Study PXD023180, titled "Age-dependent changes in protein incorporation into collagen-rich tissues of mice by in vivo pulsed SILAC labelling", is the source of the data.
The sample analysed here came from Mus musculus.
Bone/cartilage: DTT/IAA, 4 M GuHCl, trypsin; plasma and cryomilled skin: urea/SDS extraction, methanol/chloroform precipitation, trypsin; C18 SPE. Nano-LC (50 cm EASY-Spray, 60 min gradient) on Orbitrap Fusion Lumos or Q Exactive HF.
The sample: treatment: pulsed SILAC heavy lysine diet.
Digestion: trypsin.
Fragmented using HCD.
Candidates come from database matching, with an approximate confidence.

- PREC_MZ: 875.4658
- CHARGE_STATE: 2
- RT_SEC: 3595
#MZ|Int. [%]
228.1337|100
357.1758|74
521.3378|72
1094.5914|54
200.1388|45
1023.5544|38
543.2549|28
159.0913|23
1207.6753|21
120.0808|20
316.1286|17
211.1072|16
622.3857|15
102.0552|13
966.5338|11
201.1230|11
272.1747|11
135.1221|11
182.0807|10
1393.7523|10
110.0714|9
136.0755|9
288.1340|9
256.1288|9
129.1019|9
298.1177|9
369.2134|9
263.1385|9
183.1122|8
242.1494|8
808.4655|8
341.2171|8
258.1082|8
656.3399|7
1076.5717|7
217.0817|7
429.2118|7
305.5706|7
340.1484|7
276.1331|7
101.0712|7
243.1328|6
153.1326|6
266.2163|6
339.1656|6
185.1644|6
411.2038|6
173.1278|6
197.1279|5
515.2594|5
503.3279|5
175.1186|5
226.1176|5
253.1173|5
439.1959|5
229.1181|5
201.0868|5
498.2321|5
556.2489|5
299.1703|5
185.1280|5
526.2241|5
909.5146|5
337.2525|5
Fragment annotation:
* 102.0552 = imm E
* 135.1221 = y1-H2O
* 153.1326 = y1
* 159.0913 = imm W
* 185.1280 = internal-IA
* 200.1388 = a2
* 211.1072 = b2-NH3
* 228.1337 = b2
* 242.1494 = internal-IAG
* 243.1328 = internal-LE
* 256.1288 = internal-PSA
* 266.2163 = y2
* 288.1340 = internal-TW
* 298.1177 = internal-EW-H2O
* 299.1703 = internal-IAGG
* 316.1286 = internal-EW
* 337.2525 = y3
* 339.1656 = b3-H2O
* 340.1484 = b3-NH3
* 357.1758 = b3
* 369.2134 = internal-PSAL
* 411.2038 = internal-LEW-H2O
* 429.2118 = internal-LEW
* 503.3279 = y5-H2O
* 515.2594 = a4
* 521.3378 = y5
* 526.2241 = b4-NH3
* 543.2549 = b4
* 622.3857 = y6
* 656.3399 = b5
* 808.4655 = y7
* 909.5146 = y8
* 966.5338 = y9
* 1023.5544 = y10
* 1076.5717 = y11-H2O
* 1094.5914 = y11
* 1207.6753 = y12
* 1393.7523 = y13
Hits:
1. NLEWIAGGTWTPSALK[Label:13C(6)] - 0.99
Modifications: a heavy SILAC label on K16
Chemical formula: C75[13C]6H122N20O23
Source protein: Collagen alpha-2(VI) chain (Col6a2, Q02788)